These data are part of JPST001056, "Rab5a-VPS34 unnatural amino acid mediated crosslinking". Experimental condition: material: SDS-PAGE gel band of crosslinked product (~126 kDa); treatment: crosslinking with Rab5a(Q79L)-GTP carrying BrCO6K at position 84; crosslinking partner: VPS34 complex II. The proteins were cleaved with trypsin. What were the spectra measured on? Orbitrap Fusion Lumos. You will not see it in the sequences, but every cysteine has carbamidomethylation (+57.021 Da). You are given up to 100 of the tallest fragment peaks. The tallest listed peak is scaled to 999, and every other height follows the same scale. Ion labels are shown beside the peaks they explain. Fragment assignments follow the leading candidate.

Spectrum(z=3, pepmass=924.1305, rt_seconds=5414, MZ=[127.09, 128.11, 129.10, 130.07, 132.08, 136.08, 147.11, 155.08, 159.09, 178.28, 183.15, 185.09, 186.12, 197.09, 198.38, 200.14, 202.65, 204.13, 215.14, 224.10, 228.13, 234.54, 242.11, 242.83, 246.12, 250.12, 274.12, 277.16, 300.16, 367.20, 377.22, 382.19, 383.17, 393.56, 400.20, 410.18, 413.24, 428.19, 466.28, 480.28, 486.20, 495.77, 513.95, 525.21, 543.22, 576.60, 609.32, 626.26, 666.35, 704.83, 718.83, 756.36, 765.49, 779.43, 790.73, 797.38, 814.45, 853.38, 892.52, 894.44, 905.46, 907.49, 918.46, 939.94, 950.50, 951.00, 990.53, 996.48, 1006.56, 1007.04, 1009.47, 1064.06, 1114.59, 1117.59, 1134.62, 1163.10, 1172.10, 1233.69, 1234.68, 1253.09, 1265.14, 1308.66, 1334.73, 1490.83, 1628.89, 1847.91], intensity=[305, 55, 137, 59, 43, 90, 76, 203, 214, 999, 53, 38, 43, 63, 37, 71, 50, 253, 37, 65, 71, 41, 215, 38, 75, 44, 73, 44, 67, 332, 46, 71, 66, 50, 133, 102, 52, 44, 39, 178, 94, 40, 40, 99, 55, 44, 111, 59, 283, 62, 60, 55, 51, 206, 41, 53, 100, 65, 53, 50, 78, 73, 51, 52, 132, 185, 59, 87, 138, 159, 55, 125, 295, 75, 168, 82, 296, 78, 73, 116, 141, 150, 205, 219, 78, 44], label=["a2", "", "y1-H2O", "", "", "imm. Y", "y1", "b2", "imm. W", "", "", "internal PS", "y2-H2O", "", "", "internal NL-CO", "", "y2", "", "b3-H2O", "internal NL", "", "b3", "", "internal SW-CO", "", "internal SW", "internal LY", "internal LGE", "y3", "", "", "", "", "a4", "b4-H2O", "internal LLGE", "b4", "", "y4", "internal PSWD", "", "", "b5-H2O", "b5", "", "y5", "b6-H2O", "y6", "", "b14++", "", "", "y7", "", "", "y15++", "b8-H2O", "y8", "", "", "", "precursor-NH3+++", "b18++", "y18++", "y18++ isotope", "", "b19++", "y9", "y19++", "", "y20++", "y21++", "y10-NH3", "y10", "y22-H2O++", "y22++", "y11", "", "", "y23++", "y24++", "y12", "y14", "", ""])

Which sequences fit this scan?
GPSWDTNLSGQHGVTVQNLLGELYGK (prob. 99%)

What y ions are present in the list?
y1, y2, y3, y4, y5, y6, y7, y8, y9, y10, y11, y12, y14, y15, y18, y19, y20, y21, y22, y23 and y24.